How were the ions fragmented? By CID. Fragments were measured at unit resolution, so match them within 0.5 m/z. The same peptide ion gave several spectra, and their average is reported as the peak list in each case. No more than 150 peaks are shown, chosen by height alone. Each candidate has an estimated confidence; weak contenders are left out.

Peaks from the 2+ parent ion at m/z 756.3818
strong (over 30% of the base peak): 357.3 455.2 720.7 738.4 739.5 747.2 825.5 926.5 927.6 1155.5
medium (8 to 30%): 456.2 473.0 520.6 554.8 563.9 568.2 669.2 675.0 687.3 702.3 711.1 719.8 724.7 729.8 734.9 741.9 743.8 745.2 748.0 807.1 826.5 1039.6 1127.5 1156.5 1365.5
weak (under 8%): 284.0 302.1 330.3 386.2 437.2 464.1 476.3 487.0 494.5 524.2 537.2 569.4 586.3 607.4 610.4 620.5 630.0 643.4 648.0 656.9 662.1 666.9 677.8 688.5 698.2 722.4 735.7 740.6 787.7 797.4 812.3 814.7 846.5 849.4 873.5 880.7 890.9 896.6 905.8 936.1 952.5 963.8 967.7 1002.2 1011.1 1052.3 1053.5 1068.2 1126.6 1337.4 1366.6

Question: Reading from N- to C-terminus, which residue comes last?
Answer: Lysine, K.

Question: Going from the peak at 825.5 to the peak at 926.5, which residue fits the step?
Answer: Peak-to-peak difference 101.0; matches threonine (T), residue mass 101.0.

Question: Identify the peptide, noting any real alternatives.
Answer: {"C(pyrocam)EISLTSPFHPIK": "firm, 99%"}

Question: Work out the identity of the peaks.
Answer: 357.3 is y3; 738.4 is y6; 825.5 is y7; 926.5 is y8; 1039.6 is y9; 520.6 is y9++; 1126.6 is y10; 563.9 is y10++; 386.2 is b3; 586.3 is b5; 687.3 is b6; 1155.5 is b10; 1365.5 is b12; 476.3 is y4-H2O; 554.8 is y10-H2O++; 455.2 is b4-H2O; 568.2 is b5-H2O; 669.2 is b6-H2O; 1127.5 is a10; 747.2 is precursor-H2O++; 456.2 is b4-H2O iso1; 739.5 is y6 iso1; 826.5 is y7 iso1; 927.6 is y8 iso1; 1156.5 is b10 iso1; 1366.6 is b12 iso1

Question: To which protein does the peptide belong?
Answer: Putative inorganic pyrophosphatase C3A12.02 (SPAC3A12.02, P87118), residues 64 to 76.

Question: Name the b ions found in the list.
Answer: b3, b5, b6, b10 and b12.

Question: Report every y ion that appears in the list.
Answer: y3, y6, y7, y8, y9 and y10.